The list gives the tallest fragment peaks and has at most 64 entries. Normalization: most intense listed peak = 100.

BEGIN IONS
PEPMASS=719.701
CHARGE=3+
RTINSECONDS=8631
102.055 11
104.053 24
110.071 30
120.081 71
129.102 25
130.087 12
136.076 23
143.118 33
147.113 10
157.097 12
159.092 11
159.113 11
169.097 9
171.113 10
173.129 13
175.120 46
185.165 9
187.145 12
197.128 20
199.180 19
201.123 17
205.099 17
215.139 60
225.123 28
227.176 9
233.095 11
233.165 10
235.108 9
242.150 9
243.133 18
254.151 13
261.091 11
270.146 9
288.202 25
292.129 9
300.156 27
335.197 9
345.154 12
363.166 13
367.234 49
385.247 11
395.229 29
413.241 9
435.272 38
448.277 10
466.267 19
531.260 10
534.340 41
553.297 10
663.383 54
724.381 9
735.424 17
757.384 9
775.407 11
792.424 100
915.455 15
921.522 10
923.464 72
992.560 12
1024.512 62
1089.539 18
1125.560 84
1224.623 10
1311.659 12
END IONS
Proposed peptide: ELGIASFGASVTTMEEVFLR, 0.99
Chemical formula: C96H153N23O31S | Calculated monoisotopic mass: 2156.0824 Da | Explained intensity: 72% | Bonds covered: 14 of 19 | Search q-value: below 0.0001 | Taxon: Mus musculus | Measured neutral mass: 2156.081 Da
Ion assignments: 792.424: y6, 1125.560: y9, 923.464: y7, 120.081: F immonium, 1024.512: y8, 215.139: a2, 663.383: y5, 175.120: y1, 534.340: y4, 435.272: y3, 143.118: LG-CO internal, 395.229: b4-H2O, 225.123: b2-H2O, 300.156: b3, 288.202: y2, 104.053: M immonium, 466.267: b5-H2O, 243.133: b2, 201.123: VT internal, 205.099: FG internal, 915.455: b10-H2O, 173.129: VT-CO internal, 363.166: ASFG internal, 1311.659: y11, 385.247: a4, 102.055: a1, 233.095: TM internal, 261.091: ME internal, 1224.623: y10, 171.113: LG internal, 553.297: b6-H2O, 757.384: b8-H2O, 413.241: b4, 235.108: SF internal, 292.129: SFG internal, 242.150: GIA internal

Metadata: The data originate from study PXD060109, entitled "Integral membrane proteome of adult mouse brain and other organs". Sample from Mus musculus. Experimental condition: genotype: wild type; material: lung; extract: integral membrane fraction (carbonate-extracted); time: adult. Digestion was done with trypsin.